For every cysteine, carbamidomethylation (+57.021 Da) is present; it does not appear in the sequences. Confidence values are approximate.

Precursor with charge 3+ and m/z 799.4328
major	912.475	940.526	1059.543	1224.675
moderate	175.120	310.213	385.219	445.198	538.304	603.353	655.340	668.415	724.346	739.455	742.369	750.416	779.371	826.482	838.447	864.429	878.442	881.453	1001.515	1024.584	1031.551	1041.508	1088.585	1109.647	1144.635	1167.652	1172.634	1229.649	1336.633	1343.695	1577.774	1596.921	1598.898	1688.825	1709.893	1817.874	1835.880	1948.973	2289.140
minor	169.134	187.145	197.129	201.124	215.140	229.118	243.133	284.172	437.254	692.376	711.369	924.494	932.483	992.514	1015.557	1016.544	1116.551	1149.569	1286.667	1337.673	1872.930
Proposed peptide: (+43.01)-MNRPLSLGFIGGGINSAIGLTHK
Chance of being right: 80%
Fragment assignments:
187.145  int. LT-CO
197.129  int. LT-H2O
201.124  int. LS
215.140  int. LT
284.172  y2
385.219  y3
445.198  b3
538.304  y5-NH3
655.340  b5
668.415  y6
739.455  y7
742.369  b6
826.482  y8
912.475  b8
940.526  y9
1031.551  a9
1059.543  b9
1144.635  a10
1167.652  y12
1172.634  b10
1224.675  y13
1229.649  b11
1286.667  b12
1343.695  b13

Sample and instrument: Sample organism: Enterobacter cloacae. Sample conditions: strain: ATCC 23355; material: cell lysate; extract: streptavidin enrichment of click-labelled proteins. The digestion used trypsin. Mass spectrometer used: Q Exactive Plus. Fragment peaks have been charge-reduced to 1+ wherever their charge could be determined.